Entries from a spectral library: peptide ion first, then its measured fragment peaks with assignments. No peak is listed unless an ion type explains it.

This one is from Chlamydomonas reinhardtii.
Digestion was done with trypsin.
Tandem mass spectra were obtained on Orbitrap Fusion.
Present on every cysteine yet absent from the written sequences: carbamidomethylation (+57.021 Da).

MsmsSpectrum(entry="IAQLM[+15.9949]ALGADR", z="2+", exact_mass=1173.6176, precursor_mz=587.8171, mzs=[1061.533,990.500,973.469,926.501,862.440,798.447,749.358,685.360,602.324,531.289,486.749,460.222,431.725,426.270,418.204,313.186,290.146,261.126,242.150,214.154,200.102,185.128,175.119,157.133,129.065,101.071,86.097,84.045], intensities=[8,14,5,13,37,42,39,38,48,25,20,3,3,3,54,34,3,3,3,7,23,31,47,34,3,50,100,14], ann=["y10","y9","y9-NH3","y9-CH4SO","y8","y8-CH4SO","y7","y7-CH4SO","y6","y5","y9-H2O++","int. AQLM[+15.9949]","y8++","b4","y4","b3","y2","int. LM[+15.9949]","int. QL","int. QL-CO","int. AQ","b2","y1","a2","int. GA","imm. Q","imm. L/I","imm. Q-NH3"])
Reliability: secure, 99%

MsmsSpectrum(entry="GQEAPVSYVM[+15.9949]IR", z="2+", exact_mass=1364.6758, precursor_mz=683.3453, mzs=[1180.588,1051.554,987.556,980.521,916.522,883.469,819.470,784.399,720.404,697.366,633.369,534.304,490.764,470.306,447.222,435.238,386.165,369.140,368.159,329.147,315.129,298.102,287.136,284.158,258.105,201.086,197.128,186.087,175.118,169.133,169.097,169.060,158.092,102.055,101.071], intensities=[7,13,14,69,100,12,5,30,16,10,4,5,10,4,2,2,7,14,1,1,31,10,1,1,1,2,7,71,6,15,2,30,2,1,2], ann=["y10","y9","y9-CH4SO","y8","y8-CH4SO","y7","y7-CH4SO","y6","y6-CH4SO","y5","y5-CH4SO","y4","y8++","y4-CH4SO","int. PVSY","y3","b4","b4-NH3","b4-H2O","int. QEA","b3","b3-NH3","a3","int. PVS","int. QE","int. EA","int. PV","b2","y1","int. PV-CO","int. AP","b2-NH3","a2","imm. E","imm. Q"])
Reliability: secure, 99%

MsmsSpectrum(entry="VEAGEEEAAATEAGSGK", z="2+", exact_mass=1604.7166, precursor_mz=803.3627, mzs=[1377.610,1306.566,1120.515,862.423,791.389,720.352,649.311,419.225,348.185,258.109,229.118,201.123,187.071], intensities=[29,25,60,64,33,65,34,21,24,19,86,100,17], ann=["y15","y14","y12","y10","y9","y8","y7","y5","y4","int. EAG","b2","a2","int. GE"])
Reliability: secure, 99%